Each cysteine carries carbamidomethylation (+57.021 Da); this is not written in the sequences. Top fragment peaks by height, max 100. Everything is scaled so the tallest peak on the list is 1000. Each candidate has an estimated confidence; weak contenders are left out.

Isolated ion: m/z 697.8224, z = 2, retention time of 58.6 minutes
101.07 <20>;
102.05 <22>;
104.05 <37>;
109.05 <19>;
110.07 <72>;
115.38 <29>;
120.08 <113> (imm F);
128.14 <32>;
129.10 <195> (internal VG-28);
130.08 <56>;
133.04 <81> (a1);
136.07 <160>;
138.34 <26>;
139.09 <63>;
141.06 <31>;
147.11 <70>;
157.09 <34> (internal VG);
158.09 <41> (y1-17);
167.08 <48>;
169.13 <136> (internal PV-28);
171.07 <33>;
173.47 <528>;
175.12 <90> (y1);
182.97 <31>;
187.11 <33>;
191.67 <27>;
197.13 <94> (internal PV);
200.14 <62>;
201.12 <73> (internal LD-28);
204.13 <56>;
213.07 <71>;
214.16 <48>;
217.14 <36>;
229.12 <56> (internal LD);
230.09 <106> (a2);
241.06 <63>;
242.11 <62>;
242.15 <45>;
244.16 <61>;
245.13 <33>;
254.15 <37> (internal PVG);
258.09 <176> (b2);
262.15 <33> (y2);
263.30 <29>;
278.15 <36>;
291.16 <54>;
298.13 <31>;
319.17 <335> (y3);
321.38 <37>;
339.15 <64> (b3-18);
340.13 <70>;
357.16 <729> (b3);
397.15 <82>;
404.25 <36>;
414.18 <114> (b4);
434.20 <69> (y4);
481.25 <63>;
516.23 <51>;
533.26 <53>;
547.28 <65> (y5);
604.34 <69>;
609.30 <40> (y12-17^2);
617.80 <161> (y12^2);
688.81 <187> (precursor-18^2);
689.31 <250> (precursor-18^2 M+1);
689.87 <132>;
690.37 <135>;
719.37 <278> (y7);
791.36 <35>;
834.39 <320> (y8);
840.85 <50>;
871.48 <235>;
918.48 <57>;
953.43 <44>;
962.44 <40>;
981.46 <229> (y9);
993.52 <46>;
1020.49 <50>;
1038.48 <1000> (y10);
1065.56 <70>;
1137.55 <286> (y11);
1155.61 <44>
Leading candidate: CPVGFDTALDGSR [99%]
Modifications: only the fixed ones
Molecular formula: C58H91N17O21S
Calculated mass: 1393.6296 Da
Share of listed intensity explained: 61%
Cleavages seen: 11 of 12
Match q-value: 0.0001
Source protein: Fibrillin-1 (ROHU_027527, A0A498M6Z5)
Position in protein: 397-409
Protein's organism: Labeo rohita
Measured neutral mass: 1393.630 Da
Residues whose order the peaks leave open: T7-A8

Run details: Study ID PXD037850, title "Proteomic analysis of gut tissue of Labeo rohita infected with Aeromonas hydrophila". The biological material was derived from Labeo rohita. The sample: material: intestine tissue; treatment: vehicle (PBS injection); time: 48 hours post infection. Enzyme: trypsin. Acquired on Orbitrap Fusion with HCD.